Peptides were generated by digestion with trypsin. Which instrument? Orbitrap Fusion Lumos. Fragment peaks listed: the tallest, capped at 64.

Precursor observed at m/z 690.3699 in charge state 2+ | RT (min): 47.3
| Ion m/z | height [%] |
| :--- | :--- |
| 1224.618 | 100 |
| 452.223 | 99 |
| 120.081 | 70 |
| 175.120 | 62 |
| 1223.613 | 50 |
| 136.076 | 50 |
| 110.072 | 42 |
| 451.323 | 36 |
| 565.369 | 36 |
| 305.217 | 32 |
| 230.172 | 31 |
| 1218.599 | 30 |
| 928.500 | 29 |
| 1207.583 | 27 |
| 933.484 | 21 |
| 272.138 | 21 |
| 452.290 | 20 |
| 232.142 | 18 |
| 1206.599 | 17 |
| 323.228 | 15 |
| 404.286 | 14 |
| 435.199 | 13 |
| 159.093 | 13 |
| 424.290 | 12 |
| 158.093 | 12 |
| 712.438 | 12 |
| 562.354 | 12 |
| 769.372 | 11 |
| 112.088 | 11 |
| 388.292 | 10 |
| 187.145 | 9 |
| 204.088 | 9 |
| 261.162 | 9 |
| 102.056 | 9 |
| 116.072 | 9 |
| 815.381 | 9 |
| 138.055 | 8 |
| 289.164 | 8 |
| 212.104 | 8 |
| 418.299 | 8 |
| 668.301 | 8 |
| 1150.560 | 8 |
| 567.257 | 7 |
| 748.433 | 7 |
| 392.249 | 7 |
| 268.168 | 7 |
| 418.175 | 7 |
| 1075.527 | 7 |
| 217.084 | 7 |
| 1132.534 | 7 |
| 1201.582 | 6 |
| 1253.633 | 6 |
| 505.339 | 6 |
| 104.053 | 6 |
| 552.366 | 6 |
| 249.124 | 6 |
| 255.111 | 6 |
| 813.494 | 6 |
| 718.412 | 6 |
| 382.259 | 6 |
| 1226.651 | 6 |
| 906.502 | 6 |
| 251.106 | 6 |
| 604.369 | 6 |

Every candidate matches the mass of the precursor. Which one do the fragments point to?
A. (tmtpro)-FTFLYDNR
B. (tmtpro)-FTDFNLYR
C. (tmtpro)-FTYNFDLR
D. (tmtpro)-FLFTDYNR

D, i.e. (tmtpro)-FLFTDYNR.

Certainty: confident, 99%
Interpreted peaks: 452.223 y3 | 120.081 imm. F | 175.120 y1 | 136.076 imm. Y | 565.369 b2 | 305.217 tag ion | 928.500 b5 | 272.138 y2-NH3 | 452.290 b1 | 435.199 y3-NH3 | 424.290 a1 | 158.093 y1-NH3 | 712.438 b3 | 112.088 imm. R-NH3 | 261.162 int(LF) | 815.381 y6 | 289.164 y2 | 668.301 y5 | 567.257 y4 | 217.084 int(TD) | 249.124 int(FT) | 813.494 b4